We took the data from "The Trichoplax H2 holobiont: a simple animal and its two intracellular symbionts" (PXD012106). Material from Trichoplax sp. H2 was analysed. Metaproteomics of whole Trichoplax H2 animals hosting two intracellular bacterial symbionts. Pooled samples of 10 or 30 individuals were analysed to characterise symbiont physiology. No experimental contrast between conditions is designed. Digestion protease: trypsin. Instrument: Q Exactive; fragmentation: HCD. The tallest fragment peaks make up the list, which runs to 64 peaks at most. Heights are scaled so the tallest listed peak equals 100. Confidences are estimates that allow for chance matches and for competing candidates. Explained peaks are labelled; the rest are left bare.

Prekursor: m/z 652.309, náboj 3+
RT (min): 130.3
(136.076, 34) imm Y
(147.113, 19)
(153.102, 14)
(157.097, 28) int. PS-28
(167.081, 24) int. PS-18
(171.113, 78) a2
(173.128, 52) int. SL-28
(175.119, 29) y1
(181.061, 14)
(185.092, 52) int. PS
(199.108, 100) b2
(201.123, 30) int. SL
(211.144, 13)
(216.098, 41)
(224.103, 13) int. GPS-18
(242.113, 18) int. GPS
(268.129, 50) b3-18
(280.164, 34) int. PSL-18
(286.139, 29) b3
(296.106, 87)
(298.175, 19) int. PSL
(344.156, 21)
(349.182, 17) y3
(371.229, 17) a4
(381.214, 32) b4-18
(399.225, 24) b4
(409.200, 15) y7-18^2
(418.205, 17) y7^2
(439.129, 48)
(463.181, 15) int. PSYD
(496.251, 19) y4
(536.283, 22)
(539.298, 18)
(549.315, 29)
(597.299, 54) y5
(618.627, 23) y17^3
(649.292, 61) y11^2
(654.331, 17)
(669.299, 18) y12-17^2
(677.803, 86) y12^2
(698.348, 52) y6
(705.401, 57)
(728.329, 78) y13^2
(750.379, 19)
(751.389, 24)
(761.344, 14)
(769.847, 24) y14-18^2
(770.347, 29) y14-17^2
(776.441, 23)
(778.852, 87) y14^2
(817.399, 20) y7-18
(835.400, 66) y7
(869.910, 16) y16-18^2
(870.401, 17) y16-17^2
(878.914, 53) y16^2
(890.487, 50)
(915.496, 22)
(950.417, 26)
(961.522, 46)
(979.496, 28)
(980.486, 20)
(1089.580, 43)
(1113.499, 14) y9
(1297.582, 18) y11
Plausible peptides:
- TPSLTTGPSYDHTTFSSR | almost certain, 99%
Modifications: none
Molecular formula: C84H127N23O31
Monoisotopic mass: 1953.9068 Da
Explained intensity: 67%
Neutral mass: 1953.905 Da